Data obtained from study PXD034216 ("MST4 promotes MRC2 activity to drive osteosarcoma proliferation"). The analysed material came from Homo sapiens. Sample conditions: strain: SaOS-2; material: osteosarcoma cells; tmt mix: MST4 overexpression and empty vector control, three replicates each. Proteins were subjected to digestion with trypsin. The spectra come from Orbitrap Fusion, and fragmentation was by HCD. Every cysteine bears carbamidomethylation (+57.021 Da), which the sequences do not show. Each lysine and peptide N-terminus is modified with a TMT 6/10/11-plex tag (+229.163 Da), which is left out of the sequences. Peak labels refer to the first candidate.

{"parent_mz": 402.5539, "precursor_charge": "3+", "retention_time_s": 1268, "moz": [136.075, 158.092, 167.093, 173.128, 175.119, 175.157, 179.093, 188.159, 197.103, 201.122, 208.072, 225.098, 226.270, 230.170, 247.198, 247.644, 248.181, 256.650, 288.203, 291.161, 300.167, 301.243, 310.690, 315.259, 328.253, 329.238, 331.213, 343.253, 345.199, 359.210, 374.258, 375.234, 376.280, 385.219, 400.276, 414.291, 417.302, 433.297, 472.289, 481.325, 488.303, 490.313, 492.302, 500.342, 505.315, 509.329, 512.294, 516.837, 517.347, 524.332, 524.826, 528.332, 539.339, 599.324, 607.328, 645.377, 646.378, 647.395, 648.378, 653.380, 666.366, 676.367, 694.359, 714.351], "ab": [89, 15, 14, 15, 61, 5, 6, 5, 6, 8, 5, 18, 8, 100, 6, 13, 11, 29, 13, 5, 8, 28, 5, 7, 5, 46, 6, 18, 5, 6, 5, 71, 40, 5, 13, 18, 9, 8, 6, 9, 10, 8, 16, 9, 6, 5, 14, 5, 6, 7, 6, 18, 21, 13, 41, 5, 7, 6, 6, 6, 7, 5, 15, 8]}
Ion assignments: y1 175.119 | y2 288.203 | y3 375.234 | y4 512.294 | y4++ 256.650 | y5 599.324 | y5++ 300.167 | y6 714.351 | b1 329.238 | b2 492.302 | b3 607.328 | b4 694.359 | y1-NH3 158.092 | y4-H2O++ 247.644 | y5-H2O++ 291.161 | a1 301.243 | a4 666.366 | internal SL-CO 173.128 | internal SH-CO 197.103 | internal SL 201.122 | internal SH 225.098 | Imm-Y 136.075 | whole tag 230.170
Peptide call: VYN(deam)SHSLR, 99%
Calculated mass: 1204.6403 Da | Precursor error: -0.4 ppm | Intensity explained: 64% | Measured neutral mass: 1204.640 Da